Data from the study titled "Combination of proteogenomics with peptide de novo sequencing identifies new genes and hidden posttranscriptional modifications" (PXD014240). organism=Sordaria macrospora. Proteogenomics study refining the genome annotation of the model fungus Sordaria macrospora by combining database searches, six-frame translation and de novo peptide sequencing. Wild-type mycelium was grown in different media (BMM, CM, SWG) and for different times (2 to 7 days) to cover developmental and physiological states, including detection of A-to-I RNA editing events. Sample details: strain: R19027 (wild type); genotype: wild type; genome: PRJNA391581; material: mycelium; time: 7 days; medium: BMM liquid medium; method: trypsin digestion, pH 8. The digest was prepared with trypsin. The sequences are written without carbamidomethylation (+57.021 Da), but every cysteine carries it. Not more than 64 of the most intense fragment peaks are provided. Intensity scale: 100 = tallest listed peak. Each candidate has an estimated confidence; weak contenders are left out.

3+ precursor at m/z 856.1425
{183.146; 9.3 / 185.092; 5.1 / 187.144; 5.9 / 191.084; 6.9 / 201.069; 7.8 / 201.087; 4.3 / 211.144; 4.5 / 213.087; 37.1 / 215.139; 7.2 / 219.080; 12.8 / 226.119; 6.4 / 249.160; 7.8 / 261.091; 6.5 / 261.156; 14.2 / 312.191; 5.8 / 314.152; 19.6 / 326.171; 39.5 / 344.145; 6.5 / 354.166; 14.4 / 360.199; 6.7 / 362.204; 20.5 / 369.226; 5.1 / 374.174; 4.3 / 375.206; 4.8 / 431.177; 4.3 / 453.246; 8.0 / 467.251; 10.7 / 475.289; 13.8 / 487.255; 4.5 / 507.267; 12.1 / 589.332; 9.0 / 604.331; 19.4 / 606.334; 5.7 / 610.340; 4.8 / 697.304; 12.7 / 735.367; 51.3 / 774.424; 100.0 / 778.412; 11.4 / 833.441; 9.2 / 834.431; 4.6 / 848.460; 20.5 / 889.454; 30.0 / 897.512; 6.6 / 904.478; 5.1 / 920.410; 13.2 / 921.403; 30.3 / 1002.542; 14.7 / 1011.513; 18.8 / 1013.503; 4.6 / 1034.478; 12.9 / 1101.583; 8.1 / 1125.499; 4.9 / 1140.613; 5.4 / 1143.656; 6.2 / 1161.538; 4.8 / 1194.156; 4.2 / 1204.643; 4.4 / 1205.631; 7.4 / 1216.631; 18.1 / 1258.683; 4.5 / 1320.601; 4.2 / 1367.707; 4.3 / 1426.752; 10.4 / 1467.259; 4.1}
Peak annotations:
mz,ion
187.144,a2
215.139,b2
326.171,int PLD
360.199,y3
362.204,b3
507.267,y4
589.332,b5
606.334,y5
774.424,y7
889.454,y8
1002.542,y9
1216.631,y11
1426.752,y13
Candidate sequences:
* TIFNLVGPLANPLDVLDPAVFQGR (90%)
Calculated monoisotopic mass: 2565.3955 Da | Matched intensity: 35% | Cleavages seen: 11 of 23 | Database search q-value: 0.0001 | Protein match: Anthranilate phosphoribosyltransferase (SMACR_07336, A0A8S8ZID3) | Residues: 219-242 | Organism: Sordaria macrospora